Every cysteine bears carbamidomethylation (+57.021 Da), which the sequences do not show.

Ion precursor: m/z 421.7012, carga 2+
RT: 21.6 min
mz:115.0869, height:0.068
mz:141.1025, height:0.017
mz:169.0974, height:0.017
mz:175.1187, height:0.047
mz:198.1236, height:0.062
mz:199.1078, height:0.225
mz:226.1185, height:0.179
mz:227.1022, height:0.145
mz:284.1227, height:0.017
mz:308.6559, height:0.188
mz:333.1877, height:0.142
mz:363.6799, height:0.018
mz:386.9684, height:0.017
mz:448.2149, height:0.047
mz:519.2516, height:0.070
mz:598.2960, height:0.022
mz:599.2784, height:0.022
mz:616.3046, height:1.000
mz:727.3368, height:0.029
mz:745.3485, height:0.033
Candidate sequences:
* PQ[Deamidated]PADASR, probability 99%
Molecular formula: C34H55N11O14 | Calculated monoisotopic mass: 841.3930 Da | Error: -6.1 ppm | Cleavages seen: 6 of 7 | Protein: Oxidoreductase NAD-binding domain-containing protein 1 (OXNAD1, Q96HP4) | Position in protein: 163-170 | Protein's organism: Homo sapiens | Precursor neutral mass: 841.388 Da | Residues the ladder does not order: A6-S7
Fragment assignments: [(141.1025, "int. PA-CO"), (169.0974, "int. PA"), (175.1187, "y1+"), (199.1078, "a2+"), (227.1022, "b2+"), (284.1227, "int. PAD"), (308.6559, "y6++"), (333.1877, "y3+"), (448.2149, "y4+"), (519.2516, "y5+"), (598.2960, "y6-H2O+"), (599.2784, "y6-NH3+"), (616.3046, "y6+"), (727.3368, "y7-H2O+"), (745.3485, "y7+")]

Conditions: The sample was taken from Homo sapiens. MS/MS fragmentation: HCD.